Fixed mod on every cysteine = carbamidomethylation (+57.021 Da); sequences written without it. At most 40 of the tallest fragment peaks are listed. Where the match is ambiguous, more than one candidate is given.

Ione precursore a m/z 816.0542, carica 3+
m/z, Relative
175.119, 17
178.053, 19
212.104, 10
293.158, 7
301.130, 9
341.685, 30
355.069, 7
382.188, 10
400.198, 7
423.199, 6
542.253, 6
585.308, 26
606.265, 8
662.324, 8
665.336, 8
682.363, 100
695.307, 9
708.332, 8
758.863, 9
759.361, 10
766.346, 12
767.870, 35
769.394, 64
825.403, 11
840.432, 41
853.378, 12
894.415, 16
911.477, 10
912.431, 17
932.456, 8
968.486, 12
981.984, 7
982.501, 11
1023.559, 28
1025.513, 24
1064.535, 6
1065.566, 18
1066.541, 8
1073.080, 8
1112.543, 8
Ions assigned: 175.119 = y1, 585.308 = y7, 293.158 = y7 2+, 682.363 = y8, 341.685 = y8 2+, 769.394 = y9, 840.432 = y10, 911.477 = y11, 968.486 = y12, 1025.513 = y13, 1112.543 = y14, 662.324 = y17 2+, 767.870 = y20 2+, 542.253 = b7, 665.336 = y8-NH3, 758.863 = y20-H2O 2+, 759.361 = y20-NH3 2+, 708.332 = b9-H2O, 894.415 = b10-H2O, 212.104 = internal-GGP, 423.199 = internal-PGGPGG
Best candidate: VGAEAGGPSWPGGPGGSGGAASPPGGAGAR [0.90]
Modifications: none | Chemical formula: C103H156N34O36 | Theoretical neutral mass: 2445.1421 Da | Share of listed intensity explained: 68% | Bond coverage: 12 of 29 | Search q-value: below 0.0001 | Protein match: Serine/threonine protein kinase (FRAAL1583, Q0RQD7) | Species: Frankia alni | Order taken from the database: V1-G7, P8-W10, P11-G13, P14-G16, P24-A29

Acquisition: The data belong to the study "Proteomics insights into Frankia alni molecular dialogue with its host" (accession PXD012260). Source organism: Frankia alni ACN14a. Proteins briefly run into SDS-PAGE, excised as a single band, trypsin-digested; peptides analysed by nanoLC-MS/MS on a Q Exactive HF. The sample: strain: ACN14a. Protein cleavage by trypsin.